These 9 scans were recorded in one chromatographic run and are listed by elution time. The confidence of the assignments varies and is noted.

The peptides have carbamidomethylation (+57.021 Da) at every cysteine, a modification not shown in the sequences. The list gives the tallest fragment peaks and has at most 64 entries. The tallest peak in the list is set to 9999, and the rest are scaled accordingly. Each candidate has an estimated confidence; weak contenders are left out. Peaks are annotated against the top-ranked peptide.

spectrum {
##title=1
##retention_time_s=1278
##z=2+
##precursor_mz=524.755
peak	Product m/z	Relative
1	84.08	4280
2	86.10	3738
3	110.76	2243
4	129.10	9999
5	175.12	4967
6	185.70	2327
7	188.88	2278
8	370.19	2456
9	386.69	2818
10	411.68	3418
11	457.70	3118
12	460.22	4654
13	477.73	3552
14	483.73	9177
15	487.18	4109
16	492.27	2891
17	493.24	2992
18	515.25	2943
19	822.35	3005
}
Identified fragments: no assignments
Call: unassigned

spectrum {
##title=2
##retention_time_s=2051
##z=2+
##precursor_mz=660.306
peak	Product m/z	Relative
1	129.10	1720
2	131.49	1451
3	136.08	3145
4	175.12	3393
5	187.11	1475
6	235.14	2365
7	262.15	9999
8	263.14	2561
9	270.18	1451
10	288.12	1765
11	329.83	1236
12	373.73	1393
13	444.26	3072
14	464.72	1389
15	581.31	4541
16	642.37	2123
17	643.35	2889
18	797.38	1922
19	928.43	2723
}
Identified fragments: no assignments
Call: unassigned

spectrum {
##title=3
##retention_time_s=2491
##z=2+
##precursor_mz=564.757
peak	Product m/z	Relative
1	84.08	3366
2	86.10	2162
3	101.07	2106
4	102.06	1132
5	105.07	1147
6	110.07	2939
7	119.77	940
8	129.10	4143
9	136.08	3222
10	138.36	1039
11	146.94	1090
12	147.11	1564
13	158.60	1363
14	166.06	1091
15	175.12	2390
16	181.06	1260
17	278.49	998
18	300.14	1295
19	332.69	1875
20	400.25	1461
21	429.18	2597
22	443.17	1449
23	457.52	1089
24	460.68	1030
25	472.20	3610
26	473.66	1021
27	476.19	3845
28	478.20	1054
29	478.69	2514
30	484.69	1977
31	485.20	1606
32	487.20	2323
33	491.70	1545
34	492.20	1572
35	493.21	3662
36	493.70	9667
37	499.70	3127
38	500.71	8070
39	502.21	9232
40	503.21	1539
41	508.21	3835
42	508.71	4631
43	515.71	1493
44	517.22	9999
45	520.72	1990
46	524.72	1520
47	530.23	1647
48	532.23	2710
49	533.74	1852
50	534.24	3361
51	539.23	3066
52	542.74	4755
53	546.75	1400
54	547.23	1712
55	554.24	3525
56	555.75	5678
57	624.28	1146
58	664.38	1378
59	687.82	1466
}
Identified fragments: no assignments
Call: no confident match

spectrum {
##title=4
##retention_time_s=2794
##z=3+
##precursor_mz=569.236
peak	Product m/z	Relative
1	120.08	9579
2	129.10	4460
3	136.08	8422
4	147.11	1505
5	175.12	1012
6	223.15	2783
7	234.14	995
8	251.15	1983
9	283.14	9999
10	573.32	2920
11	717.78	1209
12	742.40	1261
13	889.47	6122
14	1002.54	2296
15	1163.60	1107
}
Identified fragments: no assignments
Call: no reliable match

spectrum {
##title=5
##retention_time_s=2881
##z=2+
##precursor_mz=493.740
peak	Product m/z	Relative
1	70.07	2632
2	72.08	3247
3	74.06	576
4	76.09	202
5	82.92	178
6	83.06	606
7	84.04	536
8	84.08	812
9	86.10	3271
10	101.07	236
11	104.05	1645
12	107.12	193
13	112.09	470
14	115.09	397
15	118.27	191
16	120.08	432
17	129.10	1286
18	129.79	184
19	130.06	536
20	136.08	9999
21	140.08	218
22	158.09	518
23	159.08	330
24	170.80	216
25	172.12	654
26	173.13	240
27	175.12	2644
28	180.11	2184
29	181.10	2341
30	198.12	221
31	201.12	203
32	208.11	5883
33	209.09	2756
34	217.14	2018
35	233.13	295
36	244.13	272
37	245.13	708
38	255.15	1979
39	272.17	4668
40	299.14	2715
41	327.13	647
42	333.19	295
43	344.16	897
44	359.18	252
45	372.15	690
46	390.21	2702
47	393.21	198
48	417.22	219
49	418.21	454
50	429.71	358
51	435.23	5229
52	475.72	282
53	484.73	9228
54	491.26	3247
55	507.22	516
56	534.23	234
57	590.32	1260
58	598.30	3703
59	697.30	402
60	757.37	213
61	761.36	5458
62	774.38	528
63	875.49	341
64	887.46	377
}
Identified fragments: no assignments
Call: no reliable match
Some peaks fit a peptide that may have been co-isolated: MLNDKTAIVTGASR, 3+, precursor 492.93. Ions: y1 175.12, y3 333.19, b3 359.18, y4 390.21, y5 491.26, y6 590.32, b7 774.38, y9 875.49, b8 887.46

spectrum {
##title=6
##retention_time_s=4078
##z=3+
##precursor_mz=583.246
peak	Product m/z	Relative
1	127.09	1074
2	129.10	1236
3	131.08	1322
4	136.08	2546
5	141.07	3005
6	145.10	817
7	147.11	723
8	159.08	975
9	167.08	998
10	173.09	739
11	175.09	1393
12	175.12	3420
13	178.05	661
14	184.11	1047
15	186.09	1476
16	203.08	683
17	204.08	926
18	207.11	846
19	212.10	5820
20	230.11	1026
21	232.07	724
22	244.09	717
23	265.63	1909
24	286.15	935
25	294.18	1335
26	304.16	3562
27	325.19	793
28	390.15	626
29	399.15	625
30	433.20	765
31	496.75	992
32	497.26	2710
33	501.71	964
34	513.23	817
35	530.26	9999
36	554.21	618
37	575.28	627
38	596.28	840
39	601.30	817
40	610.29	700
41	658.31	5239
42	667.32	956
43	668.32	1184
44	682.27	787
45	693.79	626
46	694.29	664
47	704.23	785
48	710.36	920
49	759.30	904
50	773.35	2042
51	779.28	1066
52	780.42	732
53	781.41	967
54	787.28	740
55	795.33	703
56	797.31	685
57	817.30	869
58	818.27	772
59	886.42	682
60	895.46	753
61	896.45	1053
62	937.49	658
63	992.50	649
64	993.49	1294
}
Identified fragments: no assignments
Call: none found

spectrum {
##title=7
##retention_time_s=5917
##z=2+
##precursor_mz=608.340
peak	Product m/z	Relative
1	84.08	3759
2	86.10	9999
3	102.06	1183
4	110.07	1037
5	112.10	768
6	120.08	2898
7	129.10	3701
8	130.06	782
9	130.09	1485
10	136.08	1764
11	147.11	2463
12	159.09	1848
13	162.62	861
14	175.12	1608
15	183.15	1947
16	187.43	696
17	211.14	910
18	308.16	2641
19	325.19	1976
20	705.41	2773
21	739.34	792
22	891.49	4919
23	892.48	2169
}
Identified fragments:
ion	m/z
y1 +K	147.11
y7	705.41
y8 +W	891.49
b3 +NPI	325.19
y1-H2O	129.10
y1-NH3	130.09
b3-NH3	308.16
internal PI-CO	183.15
internal PI	211.14
immonium K-NH3	84.08
immonium L/I	86.10
immonium W	159.09
Call: NPIWSSLTAVK, 0.75; anything else, 0.25

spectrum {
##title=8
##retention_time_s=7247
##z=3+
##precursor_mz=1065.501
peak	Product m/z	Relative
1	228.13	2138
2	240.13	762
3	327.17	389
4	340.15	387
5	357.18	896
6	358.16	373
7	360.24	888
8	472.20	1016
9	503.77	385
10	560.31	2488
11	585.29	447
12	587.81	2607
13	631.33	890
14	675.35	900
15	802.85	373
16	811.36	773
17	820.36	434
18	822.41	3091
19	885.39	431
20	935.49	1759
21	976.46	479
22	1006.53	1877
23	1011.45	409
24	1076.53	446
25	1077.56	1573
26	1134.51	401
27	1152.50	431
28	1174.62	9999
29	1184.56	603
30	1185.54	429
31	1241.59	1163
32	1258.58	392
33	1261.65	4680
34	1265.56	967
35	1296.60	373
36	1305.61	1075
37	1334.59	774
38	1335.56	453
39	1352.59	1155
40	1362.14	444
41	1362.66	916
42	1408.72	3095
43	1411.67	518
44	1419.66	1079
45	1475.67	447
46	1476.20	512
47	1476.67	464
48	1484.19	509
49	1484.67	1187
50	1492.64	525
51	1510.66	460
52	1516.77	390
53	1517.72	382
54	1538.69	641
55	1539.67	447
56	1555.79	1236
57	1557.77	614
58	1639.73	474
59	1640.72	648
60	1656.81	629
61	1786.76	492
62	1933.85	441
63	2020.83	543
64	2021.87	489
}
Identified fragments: no assignments
Call: none found

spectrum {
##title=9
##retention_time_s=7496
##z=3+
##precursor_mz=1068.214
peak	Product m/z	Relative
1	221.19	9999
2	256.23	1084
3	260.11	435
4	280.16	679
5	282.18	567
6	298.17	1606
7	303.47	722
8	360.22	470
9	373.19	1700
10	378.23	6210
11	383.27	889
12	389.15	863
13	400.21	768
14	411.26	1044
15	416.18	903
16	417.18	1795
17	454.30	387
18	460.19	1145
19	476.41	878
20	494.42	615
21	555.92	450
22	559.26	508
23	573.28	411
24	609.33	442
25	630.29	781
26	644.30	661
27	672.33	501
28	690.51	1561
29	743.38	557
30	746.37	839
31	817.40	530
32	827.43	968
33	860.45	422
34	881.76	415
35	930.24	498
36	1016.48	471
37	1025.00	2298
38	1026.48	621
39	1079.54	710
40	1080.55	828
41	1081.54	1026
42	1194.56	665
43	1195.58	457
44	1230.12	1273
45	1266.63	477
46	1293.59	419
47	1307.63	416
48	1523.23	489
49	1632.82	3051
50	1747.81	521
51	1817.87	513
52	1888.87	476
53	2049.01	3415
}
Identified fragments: no assignments
Call: no peptide assigned

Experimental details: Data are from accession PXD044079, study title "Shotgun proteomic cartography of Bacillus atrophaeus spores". Material from Bacillus atrophaeus ATCC 9372 was analysed. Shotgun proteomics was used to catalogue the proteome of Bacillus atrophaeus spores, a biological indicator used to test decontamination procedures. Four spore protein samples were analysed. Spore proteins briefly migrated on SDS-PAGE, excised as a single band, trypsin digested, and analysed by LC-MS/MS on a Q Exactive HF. Sample details: strain: ATCC 9372; material: spores; extract: SDS-PAGE single band, trypsin digest. The proteins were cleaved with trypsin. Instrument for these spectra: Q Exactive HF.